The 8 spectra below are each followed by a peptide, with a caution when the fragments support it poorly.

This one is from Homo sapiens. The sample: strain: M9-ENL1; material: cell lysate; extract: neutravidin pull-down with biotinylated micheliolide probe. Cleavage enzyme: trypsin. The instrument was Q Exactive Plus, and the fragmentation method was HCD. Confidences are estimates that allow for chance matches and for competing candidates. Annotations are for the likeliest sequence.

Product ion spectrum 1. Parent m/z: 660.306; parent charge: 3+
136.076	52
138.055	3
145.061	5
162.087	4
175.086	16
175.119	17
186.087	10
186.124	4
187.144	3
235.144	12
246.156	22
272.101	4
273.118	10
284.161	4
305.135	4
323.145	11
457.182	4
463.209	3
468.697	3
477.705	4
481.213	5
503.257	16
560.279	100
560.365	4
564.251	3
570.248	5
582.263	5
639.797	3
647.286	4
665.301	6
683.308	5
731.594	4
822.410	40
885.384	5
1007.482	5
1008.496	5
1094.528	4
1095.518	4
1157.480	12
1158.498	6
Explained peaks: -
Proposed sequence: unidentified

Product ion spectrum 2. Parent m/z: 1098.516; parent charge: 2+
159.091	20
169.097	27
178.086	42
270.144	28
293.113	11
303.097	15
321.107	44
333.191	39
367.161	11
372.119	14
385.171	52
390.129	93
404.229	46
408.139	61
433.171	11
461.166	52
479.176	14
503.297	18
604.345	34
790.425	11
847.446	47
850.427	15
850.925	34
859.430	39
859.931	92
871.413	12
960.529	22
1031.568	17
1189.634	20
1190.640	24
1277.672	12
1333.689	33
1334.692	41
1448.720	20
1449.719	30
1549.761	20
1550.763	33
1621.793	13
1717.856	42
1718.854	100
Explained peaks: -
Proposed sequence: unassigned

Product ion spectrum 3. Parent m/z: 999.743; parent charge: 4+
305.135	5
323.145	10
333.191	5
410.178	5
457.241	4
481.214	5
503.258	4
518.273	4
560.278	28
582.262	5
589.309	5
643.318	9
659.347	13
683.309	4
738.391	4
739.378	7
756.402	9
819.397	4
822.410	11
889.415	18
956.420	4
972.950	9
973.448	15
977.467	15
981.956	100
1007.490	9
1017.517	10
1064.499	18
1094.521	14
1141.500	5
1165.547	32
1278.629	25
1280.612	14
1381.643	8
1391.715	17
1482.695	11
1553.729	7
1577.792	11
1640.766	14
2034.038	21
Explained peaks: -
Proposed sequence: not identified

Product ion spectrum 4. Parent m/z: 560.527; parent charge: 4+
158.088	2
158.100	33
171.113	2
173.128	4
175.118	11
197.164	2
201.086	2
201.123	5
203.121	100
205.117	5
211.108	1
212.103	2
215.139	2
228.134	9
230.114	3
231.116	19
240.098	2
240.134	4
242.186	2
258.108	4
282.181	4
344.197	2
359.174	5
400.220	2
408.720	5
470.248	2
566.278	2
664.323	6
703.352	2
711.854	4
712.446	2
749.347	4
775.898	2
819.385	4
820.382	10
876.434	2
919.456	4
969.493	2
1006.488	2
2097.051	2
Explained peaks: -
Proposed sequence: unassigned

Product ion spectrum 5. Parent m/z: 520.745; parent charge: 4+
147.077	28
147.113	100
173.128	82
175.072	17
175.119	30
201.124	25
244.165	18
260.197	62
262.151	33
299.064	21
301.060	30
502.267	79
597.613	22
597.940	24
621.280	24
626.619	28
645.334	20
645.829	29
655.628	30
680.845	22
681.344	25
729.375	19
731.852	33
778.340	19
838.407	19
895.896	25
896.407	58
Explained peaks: -
Proposed sequence: unknown

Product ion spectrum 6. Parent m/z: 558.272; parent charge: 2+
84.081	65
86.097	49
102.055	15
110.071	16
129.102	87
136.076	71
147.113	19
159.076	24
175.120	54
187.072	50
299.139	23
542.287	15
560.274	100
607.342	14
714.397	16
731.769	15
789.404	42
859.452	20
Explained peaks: -
Proposed sequence: no peptide assigned

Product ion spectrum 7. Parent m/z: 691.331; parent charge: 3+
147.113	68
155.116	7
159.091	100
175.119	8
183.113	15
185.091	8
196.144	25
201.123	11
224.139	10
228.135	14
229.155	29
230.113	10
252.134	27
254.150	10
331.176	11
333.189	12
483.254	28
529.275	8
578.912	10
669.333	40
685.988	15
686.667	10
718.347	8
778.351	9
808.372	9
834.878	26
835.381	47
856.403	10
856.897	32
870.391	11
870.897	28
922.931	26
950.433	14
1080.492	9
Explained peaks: -
Proposed sequence: no confident match

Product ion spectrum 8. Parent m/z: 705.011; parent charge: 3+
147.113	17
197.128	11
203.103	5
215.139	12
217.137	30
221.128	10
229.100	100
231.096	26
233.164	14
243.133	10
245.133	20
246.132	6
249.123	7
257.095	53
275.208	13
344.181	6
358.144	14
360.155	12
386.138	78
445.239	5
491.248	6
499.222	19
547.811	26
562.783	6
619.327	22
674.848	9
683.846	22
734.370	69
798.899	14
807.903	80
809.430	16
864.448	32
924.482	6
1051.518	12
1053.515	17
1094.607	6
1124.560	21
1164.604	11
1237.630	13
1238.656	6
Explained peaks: -
Proposed sequence: unknown